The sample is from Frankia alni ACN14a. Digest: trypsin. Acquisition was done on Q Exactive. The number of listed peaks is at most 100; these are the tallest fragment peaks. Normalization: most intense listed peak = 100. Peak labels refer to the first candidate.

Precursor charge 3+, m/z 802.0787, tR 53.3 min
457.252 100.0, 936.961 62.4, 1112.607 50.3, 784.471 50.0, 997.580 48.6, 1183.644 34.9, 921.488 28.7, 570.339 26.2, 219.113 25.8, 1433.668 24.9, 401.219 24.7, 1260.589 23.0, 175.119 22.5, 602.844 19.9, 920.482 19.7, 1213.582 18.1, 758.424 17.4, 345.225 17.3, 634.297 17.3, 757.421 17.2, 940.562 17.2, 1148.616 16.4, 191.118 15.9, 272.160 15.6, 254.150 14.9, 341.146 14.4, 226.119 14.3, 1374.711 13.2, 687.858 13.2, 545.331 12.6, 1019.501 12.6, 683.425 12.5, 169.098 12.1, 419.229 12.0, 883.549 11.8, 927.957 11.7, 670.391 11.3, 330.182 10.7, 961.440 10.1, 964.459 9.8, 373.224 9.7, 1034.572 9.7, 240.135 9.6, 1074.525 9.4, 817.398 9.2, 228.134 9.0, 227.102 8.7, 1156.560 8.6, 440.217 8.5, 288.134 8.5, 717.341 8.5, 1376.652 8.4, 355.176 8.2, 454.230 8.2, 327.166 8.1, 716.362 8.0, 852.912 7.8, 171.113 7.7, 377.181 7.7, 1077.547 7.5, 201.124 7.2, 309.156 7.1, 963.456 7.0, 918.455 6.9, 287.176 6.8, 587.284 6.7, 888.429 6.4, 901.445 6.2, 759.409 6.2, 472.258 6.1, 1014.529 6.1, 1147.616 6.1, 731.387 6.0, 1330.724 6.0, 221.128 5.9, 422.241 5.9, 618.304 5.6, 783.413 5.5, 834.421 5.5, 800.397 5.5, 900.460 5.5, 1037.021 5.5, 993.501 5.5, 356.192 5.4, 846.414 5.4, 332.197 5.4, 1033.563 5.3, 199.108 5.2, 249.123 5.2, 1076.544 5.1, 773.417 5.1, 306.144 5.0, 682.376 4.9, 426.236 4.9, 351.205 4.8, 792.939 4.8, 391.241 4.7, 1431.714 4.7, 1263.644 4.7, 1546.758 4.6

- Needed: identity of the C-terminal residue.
  Arginine, written R.

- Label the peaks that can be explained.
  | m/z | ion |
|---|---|
| 175.119 | y1 |
| 191.118 | a2 |
| 219.113 | b2 |
| 240.135 | internal-PAA |
| 327.166 | internal-PAAS |
| 332.197 | b3 |
| 345.225 | y3 |
| 401.219 | b4-H2O |
| 419.229 | b4 |
| 717.341 | y13++ |
| 817.398 | y7 |
| 852.912 | y16++ |
| 888.429 | y17++ |
| 918.455 | y8 |
| 927.957 | y18-H2O++ |
| 936.961 | y18++ |
| 993.501 | y19++ |
| 1019.501 | y9 |
| 1037.021 | y20++ |
| 1156.560 | y10 |
| 1213.582 | y11 |
| 1376.652 | y12 |
| 1433.668 | y13 |
| 1546.758 | y14 |

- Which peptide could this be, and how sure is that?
  FALSLPAASIGYGHTTEEVDAVR
Confidence: very strong
Other candidates: none found
Another precursor seems to contribute: LGTFADGGVTLLPGQR (2+, m/z 801.43): b2 171.113, b3 272.160, y4 457.252, y5 570.339, y6 683.425, y7 784.471, y9 940.562, y10 997.580, y11 1112.607, y12 1183.644